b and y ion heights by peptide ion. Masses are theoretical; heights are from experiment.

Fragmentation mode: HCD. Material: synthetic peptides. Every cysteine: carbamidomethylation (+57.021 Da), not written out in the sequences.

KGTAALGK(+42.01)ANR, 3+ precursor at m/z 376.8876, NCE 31
> 175.1190 [270] = y1
> 186.1237 [50] = b2
> 265.6559 [70] = y4(2+)
> 289.1619 [180] = y2
> 294.1666 [20] = y5(2+)
> 358.2085 [190] = b4
> 360.1990 [880] = y3
> 429.2456 [580] = b5
> 530.3045 [240] = y4
> 542.3297 [100] = b6
> 587.3260 [1000] = y5
> 599.3511 [20] = b7
> 700.4100 [70] = y6

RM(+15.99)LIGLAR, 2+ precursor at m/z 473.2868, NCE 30
> 175.1190 [1000] = y1
> 587.3334 [143] = b5
> 642.4297 [286] = y6
> 700.4174 [286] = b6
> 771.4545 [286] = b7
> 789.4651 [143] = y7

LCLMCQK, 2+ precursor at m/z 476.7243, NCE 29
> 147.1128 [40] = y1
> 274.1220 [500] = b2
> 275.1714 [100] = y2
> 387.2061 [80] = b3
> 420.1823 [150] = y6(2+)
> 435.2020 [370] = y3
> 566.2425 [490] = y4
> 679.3266 [1000] = y5
> 839.3572 [530] = y6

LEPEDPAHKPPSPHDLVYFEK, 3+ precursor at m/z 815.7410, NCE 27
> 147.1128 [174] = y1
> 243.1339 [609] = b2
> 276.1554 [130] = y2
> 423.2238 [174] = y3
> 574.2928 [174] = y9(2+)
> 584.2562 [87] = b5
> 586.2871 [130] = y4
> 714.8615 [783] = y12(2+)
> 778.9090 [130] = y13(2+)
> 798.4396 [87] = y6
> 847.4385 [87] = y14(2+)
> 913.4666 [130] = y7
> 931.4834 [869] = y16(2+)
> 988.9969 [217] = y17(2+)
> 1017.5000 [43] = b9
> 1053.5182 [43] = y18(2+)
> 1102.0446 [1000] = y19(2+)
> 1147.5782 [87] = y9
> 1150.0552 [87] = b20(2+)
> 1234.6102 [43] = y10
> 1331.6631 [43] = y11
> 1428.7158 [522] = y12

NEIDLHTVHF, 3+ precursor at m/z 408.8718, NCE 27
> 166.0863 [370] = y1
> 244.0928 [80] = b2
> 252.1343 [30] = y4(2+)
> 303.1452 [180] = y2
> 320.6637 [290] = y5(2+)
> 377.2057 [360] = y6(2+)
> 402.2136 [50] = y3
> 434.7192 [1000] = y7(2+)
> 491.2613 [380] = y8(2+)
> 503.2613 [210] = y4
> 555.7825 [30] = y9(2+)
> 640.3202 [150] = y5
> 753.4042 [50] = y6
> 868.4312 [70] = y7